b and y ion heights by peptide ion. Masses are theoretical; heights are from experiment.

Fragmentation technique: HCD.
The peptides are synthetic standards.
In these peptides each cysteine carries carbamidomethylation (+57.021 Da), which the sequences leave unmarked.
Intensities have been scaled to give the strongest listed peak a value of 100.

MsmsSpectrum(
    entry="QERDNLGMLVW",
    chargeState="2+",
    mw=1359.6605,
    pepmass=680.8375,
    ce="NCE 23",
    ms2={205.097: (28, "y1"), 304.166: (28, "y2"), 407.196: (2, "b7++"), 414.210: (1, "b3"), 417.250: (4, "y3"), 472.716: (35, "b8++"), 529.258: (100, "b9++"), 548.290: (1, "y4"), 578.793: (49, "b10++"), 605.312: (1, "y5"), 643.279: (2, "b5"), 756.363: (6, "b6"), 813.385: (5, "b7"), 944.425: (28, "b8"), 1057.510: (47, "b9"), 1156.578: (32, "b10")}
)

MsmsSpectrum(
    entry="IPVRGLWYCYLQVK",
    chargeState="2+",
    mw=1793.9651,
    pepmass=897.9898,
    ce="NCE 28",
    ms2={147.113: (35, "y1"), 211.144: (6, "b2"), 246.181: (63, "y2"), 310.213: (4, "b3"), 374.240: (40, "y3"), 466.314: (16, "b4"), 487.324: (28, "y4"), 523.335: (6, "b5"), 573.300: (23, "b9++"), 636.419: (20, "b6"), 650.387: (16, "y5"), 654.832: (63, "b10++"), 711.374: (40, "b11++"), 775.403: (100, "b12++"), 810.418: (18, "y6"), 822.498: (28, "b7"), 824.937: (50, "b13++"), 841.448: (40, "y13++"), 973.481: (16, "y7"), 985.562: (31, "b8"), 1145.592: (30, "b9"), 1159.560: (14, "y8"), 1308.656: (49, "b10"), 1329.666: (11, "y10"), 1421.740: (89, "b11"), 1549.798: (60, "b12"), 1648.867: (34, "b13")}
)

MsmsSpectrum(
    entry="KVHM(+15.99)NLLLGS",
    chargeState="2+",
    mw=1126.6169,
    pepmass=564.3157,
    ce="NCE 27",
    ms2={106.050: (5, "y1"), 163.071: (15, "y2"), 228.171: (1, "b2"), 276.155: (19, "y3"), 313.658: (1, "b5++"), 365.230: (5, "b3"), 370.200: (39, "b6++"), 389.239: (3, "y4"), 426.742: (100, "b7++"), 483.284: (73, "b8++"), 502.324: (1, "y5"), 511.794: (22, "b9++"), 626.308: (3, "b5"), 739.392: (20, "b6"), 763.402: (1, "y7"), 852.476: (66, "b7"), 900.461: (3, "y8"), 965.560: (17, "b8"), 1022.582: (2, "b9")}
)

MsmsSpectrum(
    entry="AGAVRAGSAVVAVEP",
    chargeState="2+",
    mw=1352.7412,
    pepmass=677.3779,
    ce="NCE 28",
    ms2={116.071: (26, "y1"), 200.103: (1, "b3"), 245.113: (9, "y2"), 299.171: (1, "b4"), 344.182: (3, "y3"), 371.204: (2, "b9++"), 415.219: (2, "y4"), 420.738: (22, "b10++"), 455.272: (1, "b5"), 470.272: (74, "b11++"), 505.791: (100, "b12++"), 514.287: (1, "y5"), 526.310: (1, "b6"), 555.325: (20, "b13++"), 583.331: (1, "b7"), 619.846: (5, "b14++"), 670.363: (1, "b8"), 741.400: (4, "b9"), 840.469: (23, "b10"), 939.537: (22, "b11"), 1010.574: (33, "b12"), 1109.643: (32, "b13"), 1238.685: (20, "b14")}
)

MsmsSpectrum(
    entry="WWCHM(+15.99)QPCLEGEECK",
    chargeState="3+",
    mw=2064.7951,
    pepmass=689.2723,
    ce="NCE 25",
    ms2={147.113: (3, "y1"), 307.143: (21, "y2"), 373.166: (15, "b2"), 409.149: (3, "b5++"), 436.186: (6, "y3"), 473.178: (25, "b6++"), 521.705: (9, "b7++"), 561.234: (100, "y9++"), 565.229: (7, "y4"), 601.720: (32, "b8++"), 622.250: (62, "y5"), 658.262: (21, "b9++"), 670.255: (3, "b4"), 698.781: (3, "y11++"), 722.783: (18, "b10++"), 751.293: (60, "y6"), 751.294: (60, "b11++"), 767.310: (14, "y12++"), 815.815: (3, "b12++"), 817.291: (6, "b5"), 847.326: (77, "y13++"), 864.377: (49, "y7"), 940.365: (44, "y14++"), 945.349: (42, "b6"), 960.352: (39, "b14++"), 1024.407: (16, "y8"), 1121.460: (43, "y9")}
)

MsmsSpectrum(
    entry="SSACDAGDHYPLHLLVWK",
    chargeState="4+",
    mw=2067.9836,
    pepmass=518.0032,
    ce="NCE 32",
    ms2={147.113: (47, "y1"), 175.071: (72, "b2"), 333.192: (66, "y2"), 398.247: (25, "y6++"), 432.261: (26, "y3"), 435.920: (6, "y10+++"), 503.316: (17, "y8++"), 516.949: (29, "y13+++"), 545.345: (30, "y4"), 555.291: (29, "y14+++"), 584.847: (15, "y9++"), 608.635: (91, "y15+++"), 632.314: (25, "y16+++"), 658.429: (31, "y5"), 661.324: (8, "y17+++"), 710.890: (4, "y11++"), 739.401: (32, "y12++"), 774.920: (56, "y13++"), 795.488: (20, "y6"), 832.433: (100, "y14++"), 908.572: (4, "y7"), 912.448: (39, "y15++"), 1005.624: (52, "y8"), 1168.688: (8, "y9")}
)

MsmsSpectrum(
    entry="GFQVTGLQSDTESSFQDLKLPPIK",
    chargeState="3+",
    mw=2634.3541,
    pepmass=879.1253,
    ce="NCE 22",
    ms2={147.113: (3, "y1"), 205.097: (11, "b2"), 333.156: (61, "b3"), 432.224: (27, "b4"), 454.302: (17, "y4"), 533.272: (25, "b5"), 567.386: (3, "y5"), 590.293: (5, "b6"), 686.895: (2, "y12++"), 695.481: (2, "y6"), 703.377: (14, "b7"), 801.940: (3, "y14++"), 831.436: (6, "b8"), 859.454: (10, "y15++"), 902.970: (29, "y16++"), 966.999: (33, "y17++"), 1023.541: (18, "y18++"), 1052.052: (86, "y19++"), 1102.576: (100, "y20++"), 1134.543: (4, "b11"), 1152.110: (48, "y21++"), 1216.139: (5, "y22++")}
)